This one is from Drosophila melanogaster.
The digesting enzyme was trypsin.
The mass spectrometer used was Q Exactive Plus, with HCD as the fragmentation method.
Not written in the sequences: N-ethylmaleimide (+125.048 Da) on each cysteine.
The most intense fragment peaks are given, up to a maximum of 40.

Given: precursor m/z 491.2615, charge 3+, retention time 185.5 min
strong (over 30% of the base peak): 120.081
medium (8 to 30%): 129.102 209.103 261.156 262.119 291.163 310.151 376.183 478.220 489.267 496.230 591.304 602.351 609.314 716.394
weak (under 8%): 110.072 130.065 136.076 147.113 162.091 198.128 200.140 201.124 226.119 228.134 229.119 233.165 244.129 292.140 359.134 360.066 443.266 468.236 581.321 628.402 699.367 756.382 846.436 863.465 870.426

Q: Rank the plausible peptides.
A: AHTWIFNLLDNK (99%)

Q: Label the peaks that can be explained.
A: 110.072 imm(H), 120.081 imm(F), 129.102 y(1)-H2O, 147.113 y(1), 200.140 internal NL-CO, 201.124 internal LD-CO, 209.103 b(2), 228.134 internal NL, 229.119 internal LD, 244.129 y(2)-NH3, 261.156 y(2), 262.119 internal FN, 292.140 b(3)-H2O, 310.151 b(3), 376.183 y(3), 468.236 a(4), 478.220 b(4)-H2O, 489.267 y(4), 496.230 b(4), 581.321 a(5), 591.304 b(5)-H2O, 602.351 y(5), 609.314 b(5), 699.367 y(6)-NH3, 716.394 y(6), 756.382 b(6), 846.436 y(7)-NH3, 863.465 y(7), 870.426 b(7)

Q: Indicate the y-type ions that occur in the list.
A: y1, y2, y3, y4, y5, y6 and y7.